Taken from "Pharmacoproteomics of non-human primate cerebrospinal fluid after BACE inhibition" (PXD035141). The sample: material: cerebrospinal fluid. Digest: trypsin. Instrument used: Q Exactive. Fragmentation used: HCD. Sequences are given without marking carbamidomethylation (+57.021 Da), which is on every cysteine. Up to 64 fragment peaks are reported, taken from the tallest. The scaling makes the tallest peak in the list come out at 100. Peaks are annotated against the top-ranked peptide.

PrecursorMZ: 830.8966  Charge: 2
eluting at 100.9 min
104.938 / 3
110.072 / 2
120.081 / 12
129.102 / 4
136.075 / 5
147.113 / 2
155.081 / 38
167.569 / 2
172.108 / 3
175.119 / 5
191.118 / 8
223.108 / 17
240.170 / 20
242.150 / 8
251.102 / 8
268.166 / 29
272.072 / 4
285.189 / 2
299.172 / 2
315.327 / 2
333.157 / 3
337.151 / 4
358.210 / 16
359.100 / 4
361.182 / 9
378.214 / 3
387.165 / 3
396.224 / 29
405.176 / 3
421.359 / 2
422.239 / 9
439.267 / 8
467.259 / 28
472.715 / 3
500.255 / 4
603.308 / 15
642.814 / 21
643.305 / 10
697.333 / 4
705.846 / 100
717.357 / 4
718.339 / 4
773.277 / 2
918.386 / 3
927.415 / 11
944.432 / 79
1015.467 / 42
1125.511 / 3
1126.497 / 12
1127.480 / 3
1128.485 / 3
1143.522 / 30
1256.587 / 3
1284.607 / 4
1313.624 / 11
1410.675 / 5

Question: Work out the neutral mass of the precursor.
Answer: Using (m/z − 1.00728) × 2, the mass is 1659.779 Da.

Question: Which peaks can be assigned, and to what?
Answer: {"y1": 175.119, "y3": 361.182, "y5": 603.308, "y6": 718.339, "y8": 944.432, "y8++": 472.715, "y9": 1015.467, "y10": 1143.522, "y11": 1256.587, "y12": 1313.624, "y13": 1410.675, "y13++": 705.846, "b2": 251.102, "b4": 405.176, "b7": 717.357, "y8-NH3": 927.415, "y10-H2O": 1125.511, "y10-NH3": 1126.497, "y13-NH3++": 697.333, "b4-H2O": 387.165, "b5-H2O": 500.255, "a2": 223.108, "int PG": 155.081, "int IQ": 242.150, "int PGI": 268.166, "int GIQ": 299.172, "int PGIQ": 396.224, "int PGIQA": 467.259, "Imm-Y": 136.075}

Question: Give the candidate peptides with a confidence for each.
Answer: {"SYPGIQAPEDLEGER": "very high"}

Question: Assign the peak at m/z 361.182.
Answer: For m/z 361.182, the assignment is y3: the last 3 residues (GER), charge 1+.

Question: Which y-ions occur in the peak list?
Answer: y1, y3, y5, y6, y8, y9, y10, y11, y12 and y13.